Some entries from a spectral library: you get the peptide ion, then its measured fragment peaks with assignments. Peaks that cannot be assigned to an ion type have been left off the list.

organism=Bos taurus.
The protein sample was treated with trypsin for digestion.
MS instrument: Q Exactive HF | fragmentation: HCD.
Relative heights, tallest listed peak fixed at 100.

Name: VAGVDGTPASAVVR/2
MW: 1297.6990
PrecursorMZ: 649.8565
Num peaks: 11
143.118 23 a2
171.112 44 b2
175.118 43 y1
228.134 55 b3
272.124 18 int. GVD
343.158 18 int. AGVD
699.414 100 y7
800.463 19 y8
857.487 37 y9
972.507 67 y10
1128.590 26 y12
Assignment confidence: confident, 99%